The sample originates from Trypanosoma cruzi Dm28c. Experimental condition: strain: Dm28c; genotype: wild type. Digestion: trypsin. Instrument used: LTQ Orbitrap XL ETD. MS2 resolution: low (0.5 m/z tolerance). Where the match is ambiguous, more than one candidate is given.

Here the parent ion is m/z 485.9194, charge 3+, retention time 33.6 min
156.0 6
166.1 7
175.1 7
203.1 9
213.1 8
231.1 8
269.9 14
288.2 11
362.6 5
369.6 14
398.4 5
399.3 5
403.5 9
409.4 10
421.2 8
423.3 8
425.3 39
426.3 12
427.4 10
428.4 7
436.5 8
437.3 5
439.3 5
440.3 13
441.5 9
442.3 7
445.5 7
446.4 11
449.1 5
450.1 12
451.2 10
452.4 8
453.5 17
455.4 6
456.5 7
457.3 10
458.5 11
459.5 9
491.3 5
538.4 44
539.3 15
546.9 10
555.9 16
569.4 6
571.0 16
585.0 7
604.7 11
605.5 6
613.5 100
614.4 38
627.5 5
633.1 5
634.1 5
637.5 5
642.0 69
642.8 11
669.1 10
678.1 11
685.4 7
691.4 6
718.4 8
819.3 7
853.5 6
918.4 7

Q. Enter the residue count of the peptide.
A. 12 residues.

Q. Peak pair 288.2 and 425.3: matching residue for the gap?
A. For a gap of 137.1, the match is histidine (H), with residue mass 137.1.

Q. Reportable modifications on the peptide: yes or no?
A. No modification to report.

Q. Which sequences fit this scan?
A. TEDEKDTVLHIR
Match confidence: 0.99

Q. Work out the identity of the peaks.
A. 613.5: y10 2+, 538.4: y4, 425.3: y3, 555.9: y9 2+, 539.3: y4 isotope, 269.9: y4 2+, 369.6: y6 2+, 426.3: y3 isotope, 288.2: y2, 678.1: y11 2+, 409.4: y10 3+, 546.9: y9-H2O 2+, 457.3: b4-H2O, 203.1: a2, 231.1: b2, 718.4: b6, 918.4: b8, 175.1: y1, 819.3: b7, 585.0: b10 2+, 853.5: y7, 491.3: y8 2+, 637.5: y5

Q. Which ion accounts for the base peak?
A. The peak at m/z 613.5 belongs to y10 2+, i.e. the last 10 residues (DEKDTVLHIR), charge 2+.

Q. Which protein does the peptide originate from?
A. Uncharacterized protein (TCDM_02643, V5BQQ6), residues 375 to 386.

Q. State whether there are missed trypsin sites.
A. 1, located after K5.